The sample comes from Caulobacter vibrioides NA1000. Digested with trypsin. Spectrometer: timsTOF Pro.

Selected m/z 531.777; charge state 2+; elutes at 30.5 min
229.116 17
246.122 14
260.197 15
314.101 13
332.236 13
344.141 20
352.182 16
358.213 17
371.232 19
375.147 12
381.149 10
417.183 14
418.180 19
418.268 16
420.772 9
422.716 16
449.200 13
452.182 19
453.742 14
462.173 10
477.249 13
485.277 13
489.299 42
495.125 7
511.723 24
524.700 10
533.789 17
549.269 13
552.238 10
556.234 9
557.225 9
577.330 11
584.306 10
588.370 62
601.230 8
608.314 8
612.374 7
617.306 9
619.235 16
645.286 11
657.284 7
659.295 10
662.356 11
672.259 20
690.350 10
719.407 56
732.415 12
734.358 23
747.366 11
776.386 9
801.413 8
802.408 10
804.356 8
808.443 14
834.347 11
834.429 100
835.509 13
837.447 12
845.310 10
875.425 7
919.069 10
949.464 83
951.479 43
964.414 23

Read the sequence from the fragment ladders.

Since the precursor at m/z 531.777 has charge 2+, its neutral mass is 1061.539 Da.

Beginning at water plus a proton (19.018), read the y ions from the C-terminus:
y2 260.197: +241.179 = a gap that fits K + L/I (order open)
y4 418.268: +158.071 = a gap that fits A + S, or G + T (order open)
y5 489.299: +71.031 = A
y6 588.370: +99.071 = V
y7 719.407: +131.037 = M
y8 834.429: +115.022 = D
y9 949.464: +115.035 = D
Mass difference, last y ion to MH+: 113.08 = L/I

b series read N-terminus first; origin at a proton (1.007):
b2 229.116: +228.109 = a gap that fits D + L/I, or E + V, or M + P (order open)
b3 344.141: +115.025 = D
b? 645.286: +301.145 = an open gap

Together the steps give LDDMVA[158.071 Da][241.179 Da], with each open stretch written as its mass. Mass does not tell L from I, so L stands for either.

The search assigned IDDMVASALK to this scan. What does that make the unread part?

Gap 158.071 -> SA (158.069)
Gap 241.179 -> LK (241.179)
Calculated mass 1061.543 Da; observed 1061.539 Da.

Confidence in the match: confident, 99%
Identified fragments:
| m/z | ion |
|---|---|
| 229.116 | b2 |
| 260.197 | y2 |
| 344.141 | b3 |
| 418.268 | y4 |
| 489.299 | y5 |
| 556.234 | b5-H2O |
| 588.370 | y6 |
| 645.286 | b6 |
| 719.407 | y7 |
| 834.429 | y8 |
| 949.464 | y9 |